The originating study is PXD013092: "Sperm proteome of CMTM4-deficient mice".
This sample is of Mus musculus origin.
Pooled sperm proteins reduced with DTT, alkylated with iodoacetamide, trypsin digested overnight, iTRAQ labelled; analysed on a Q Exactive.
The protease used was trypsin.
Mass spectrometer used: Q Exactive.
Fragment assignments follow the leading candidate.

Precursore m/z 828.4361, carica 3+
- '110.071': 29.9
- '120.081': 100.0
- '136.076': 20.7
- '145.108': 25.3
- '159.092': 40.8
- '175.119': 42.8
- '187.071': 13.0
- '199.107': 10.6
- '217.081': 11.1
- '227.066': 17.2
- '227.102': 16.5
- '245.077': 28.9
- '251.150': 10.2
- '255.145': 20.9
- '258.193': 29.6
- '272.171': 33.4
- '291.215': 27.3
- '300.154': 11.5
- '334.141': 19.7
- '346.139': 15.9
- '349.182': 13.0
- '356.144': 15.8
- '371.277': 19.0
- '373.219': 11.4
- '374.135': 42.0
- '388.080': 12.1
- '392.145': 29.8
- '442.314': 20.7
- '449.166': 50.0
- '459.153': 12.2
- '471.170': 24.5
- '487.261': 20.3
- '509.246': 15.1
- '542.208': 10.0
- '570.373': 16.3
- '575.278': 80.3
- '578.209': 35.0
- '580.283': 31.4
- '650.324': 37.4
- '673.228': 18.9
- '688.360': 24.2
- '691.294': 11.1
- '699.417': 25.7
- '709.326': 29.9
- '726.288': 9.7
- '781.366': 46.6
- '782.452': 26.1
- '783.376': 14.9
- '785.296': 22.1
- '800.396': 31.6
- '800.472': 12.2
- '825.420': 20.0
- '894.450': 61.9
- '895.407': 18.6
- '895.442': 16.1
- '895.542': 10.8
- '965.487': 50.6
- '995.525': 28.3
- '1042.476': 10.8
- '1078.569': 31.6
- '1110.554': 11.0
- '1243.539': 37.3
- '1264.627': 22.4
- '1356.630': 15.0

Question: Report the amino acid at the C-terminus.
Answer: R, arginine.

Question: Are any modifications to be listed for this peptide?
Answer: Yes, the following: an iTRAQ 4-plex tag on the N-terminus.

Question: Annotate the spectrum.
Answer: y1 +R 175.12 | y3 +SS 349.18 | y5 +PE 575.28 | y6 +L 688.36 | y7 +H 825.42 | y9 +GL 995.53 | y10 +D 1110.55 | b1 +[+144.1021]-L 258.19 | b2 +I 371.28 | b3 +A 442.31 | b4 +Q 570.37 | b5 +E 699.42 | b6-H2O 782.45 | b7-H2O 895.54 | H immonium 110.07 | cleaved tag 145.11

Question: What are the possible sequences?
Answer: [+144.1021]-LIAQETIMESLDGLHLPESSR (confidence 99%)